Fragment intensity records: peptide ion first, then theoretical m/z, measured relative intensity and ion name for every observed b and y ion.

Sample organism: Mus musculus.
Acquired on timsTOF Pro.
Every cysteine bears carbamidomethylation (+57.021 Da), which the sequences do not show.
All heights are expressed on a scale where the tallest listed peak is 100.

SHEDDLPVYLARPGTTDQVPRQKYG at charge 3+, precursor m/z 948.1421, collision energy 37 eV
354.141 100 b3
584.195 32 b5
697.279 68 b6
893.400 77 b8
1073.574 13 y19^2

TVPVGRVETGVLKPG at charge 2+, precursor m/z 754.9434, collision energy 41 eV
298.176 73 b3
301.187 100 y3
671.409 83 y7
838.478 14 b8
899.520 92 y9
939.526 54 b9
996.547 77 b10
1095.616 65 b11

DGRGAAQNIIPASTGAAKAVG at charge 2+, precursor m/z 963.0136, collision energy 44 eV
445.277 59 y5
516.314 77 y6
761.415 11 y9
770.354 37 b8
832.452 65 y10
883.438 38 b9
929.505 89 y11
996.522 100 b10
1042.589 59 y12

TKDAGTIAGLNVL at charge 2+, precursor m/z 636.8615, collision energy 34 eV
345.177 89 b3
473.235 67 b5
586.356 100 y6
687.367 67 b7
699.440 79 y7
758.404 75 b8
815.426 59 b9
928.510 38 b10
1042.553 93 b11
1043.573 57 y11

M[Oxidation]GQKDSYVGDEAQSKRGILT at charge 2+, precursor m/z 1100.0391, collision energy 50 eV
576.245 100 b5
774.483 24 y7
826.340 59 b7
925.408 76 b8
973.579 71 y9
1097.457 58 b10
1102.621 45 y10

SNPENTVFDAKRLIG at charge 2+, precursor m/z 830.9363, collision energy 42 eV
458.309 53 y4
586.404 32 y5
643.268 23 b6
657.441 69 y6
742.337 63 b7
772.468 46 y7
919.536 30 y8
1018.604 100 y9

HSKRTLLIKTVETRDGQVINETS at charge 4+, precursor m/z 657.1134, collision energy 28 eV
450.183 93 y4
475.301 99 b8^2
836.510 100 b7
949.594 100 b8
1088.632 62 b19^2